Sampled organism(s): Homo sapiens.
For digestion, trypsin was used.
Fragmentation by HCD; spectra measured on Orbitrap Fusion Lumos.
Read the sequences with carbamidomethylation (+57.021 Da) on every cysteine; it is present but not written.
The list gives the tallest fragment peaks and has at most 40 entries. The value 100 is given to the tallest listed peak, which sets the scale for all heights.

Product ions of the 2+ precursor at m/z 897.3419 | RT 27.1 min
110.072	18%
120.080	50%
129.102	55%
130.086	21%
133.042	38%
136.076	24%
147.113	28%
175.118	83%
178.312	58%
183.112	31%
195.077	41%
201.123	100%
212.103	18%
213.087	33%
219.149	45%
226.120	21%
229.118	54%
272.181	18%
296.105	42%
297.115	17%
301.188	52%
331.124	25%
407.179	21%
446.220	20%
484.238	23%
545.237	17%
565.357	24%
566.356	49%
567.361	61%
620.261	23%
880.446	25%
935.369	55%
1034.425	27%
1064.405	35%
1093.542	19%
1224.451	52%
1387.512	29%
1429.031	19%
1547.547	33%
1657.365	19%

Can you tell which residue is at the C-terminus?
Arginine [R].

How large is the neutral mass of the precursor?
Take the m/z, subtract 1.00728, multiply what remains by 2, and you get 1792.669 Da.

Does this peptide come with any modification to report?
Nope.

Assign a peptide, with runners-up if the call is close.
FVCYCEGEESGEGDR (99%)

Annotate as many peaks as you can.
175.12 y1
620.26 y6
935.37 y9
1064.41 y10
1224.45 y11
1387.51 y12
1547.55 y13
407.18 b3
219.15 a2
331.12 internal SGEG
120.08 imm F
133.04 imm C(cam)
136.08 imm Y

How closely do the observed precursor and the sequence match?
Calculated m/z 897.3407 implies an error of +1.3 ppm.